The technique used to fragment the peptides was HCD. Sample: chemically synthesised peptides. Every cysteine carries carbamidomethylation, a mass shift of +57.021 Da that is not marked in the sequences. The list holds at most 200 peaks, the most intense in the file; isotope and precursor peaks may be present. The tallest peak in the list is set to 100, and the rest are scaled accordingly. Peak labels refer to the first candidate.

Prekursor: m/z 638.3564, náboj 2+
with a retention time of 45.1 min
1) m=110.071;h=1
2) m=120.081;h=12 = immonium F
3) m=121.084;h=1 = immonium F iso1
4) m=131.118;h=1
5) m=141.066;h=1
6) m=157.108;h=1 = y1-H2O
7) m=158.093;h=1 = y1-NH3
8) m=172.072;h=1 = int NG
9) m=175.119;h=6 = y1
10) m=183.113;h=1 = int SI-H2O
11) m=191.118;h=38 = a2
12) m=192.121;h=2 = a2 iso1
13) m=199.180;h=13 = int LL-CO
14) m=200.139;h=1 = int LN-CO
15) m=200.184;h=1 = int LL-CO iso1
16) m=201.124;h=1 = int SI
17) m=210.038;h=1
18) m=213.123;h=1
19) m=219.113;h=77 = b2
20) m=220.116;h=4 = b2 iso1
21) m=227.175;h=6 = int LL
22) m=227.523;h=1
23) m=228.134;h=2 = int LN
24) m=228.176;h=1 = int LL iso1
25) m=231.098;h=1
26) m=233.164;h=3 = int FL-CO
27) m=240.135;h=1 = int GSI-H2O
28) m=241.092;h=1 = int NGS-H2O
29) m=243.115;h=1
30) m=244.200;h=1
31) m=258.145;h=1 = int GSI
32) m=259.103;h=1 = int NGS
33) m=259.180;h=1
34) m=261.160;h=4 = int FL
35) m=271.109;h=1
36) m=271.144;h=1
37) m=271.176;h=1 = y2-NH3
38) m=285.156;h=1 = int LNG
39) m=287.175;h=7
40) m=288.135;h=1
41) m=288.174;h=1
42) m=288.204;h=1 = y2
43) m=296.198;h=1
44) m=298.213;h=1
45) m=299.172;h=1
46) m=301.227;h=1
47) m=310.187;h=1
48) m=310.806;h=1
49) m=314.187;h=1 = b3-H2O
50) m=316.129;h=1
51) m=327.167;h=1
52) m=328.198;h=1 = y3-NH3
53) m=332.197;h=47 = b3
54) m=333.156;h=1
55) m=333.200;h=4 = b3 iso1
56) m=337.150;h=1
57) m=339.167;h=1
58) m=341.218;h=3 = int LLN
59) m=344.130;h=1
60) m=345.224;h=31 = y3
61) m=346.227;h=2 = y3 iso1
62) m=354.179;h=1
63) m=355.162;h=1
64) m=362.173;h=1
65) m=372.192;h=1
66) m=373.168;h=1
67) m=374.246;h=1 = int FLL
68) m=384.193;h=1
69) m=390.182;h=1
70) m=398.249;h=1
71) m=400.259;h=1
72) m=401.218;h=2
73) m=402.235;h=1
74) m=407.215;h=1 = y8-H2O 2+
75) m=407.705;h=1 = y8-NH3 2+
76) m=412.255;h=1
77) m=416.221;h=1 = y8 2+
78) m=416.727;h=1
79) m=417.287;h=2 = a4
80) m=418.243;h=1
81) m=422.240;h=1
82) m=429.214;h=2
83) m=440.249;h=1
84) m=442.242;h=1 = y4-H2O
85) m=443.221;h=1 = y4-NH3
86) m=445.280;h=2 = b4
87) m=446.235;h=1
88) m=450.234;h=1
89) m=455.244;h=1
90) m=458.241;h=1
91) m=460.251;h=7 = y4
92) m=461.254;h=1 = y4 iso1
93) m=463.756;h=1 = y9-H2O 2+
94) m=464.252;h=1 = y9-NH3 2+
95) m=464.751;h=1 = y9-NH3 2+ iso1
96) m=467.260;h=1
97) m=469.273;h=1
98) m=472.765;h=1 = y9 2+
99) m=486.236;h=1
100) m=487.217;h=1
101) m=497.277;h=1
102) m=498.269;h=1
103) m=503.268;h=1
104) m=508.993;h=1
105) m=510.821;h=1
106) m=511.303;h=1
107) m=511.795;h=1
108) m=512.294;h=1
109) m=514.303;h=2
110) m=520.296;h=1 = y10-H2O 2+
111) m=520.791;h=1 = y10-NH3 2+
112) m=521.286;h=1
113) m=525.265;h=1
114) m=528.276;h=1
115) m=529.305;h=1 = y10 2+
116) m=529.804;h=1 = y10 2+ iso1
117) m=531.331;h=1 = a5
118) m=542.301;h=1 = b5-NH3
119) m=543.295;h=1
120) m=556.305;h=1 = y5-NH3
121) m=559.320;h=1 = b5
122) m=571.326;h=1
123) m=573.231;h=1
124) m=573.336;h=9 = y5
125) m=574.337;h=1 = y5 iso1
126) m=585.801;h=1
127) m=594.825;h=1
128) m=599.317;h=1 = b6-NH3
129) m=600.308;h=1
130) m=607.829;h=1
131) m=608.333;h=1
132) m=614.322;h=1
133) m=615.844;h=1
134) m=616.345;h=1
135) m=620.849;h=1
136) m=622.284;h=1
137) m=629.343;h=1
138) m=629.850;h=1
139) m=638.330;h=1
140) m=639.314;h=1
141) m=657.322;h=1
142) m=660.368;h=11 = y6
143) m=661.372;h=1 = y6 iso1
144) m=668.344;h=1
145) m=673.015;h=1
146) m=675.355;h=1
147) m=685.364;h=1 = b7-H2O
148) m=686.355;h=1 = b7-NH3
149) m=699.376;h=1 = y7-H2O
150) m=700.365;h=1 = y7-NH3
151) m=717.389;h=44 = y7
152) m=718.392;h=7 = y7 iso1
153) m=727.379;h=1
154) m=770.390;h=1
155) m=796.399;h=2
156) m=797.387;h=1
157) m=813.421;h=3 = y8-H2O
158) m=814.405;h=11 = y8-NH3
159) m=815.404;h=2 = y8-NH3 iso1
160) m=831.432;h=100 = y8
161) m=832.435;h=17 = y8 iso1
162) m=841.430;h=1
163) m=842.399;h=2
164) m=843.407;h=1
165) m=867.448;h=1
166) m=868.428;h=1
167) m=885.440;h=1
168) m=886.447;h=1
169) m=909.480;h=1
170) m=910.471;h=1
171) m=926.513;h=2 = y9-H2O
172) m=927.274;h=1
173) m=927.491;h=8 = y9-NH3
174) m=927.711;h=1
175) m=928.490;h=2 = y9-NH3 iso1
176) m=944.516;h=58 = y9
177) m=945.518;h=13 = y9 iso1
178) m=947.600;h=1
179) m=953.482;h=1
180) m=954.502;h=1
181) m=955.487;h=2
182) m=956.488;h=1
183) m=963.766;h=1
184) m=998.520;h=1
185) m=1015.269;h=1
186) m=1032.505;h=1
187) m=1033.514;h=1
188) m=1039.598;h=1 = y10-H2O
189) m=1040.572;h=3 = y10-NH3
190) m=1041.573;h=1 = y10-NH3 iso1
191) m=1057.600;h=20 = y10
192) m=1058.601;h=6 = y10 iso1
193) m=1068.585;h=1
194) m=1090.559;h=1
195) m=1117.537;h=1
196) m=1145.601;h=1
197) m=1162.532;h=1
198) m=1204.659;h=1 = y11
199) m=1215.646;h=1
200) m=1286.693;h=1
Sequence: AFLLNGSIDGIR
Chance of being right: 99%
Theoretical neutral mass: 1274.6983 Da
Cleavages seen: 11 of 11
Precursor neutral mass: 1274.698 Da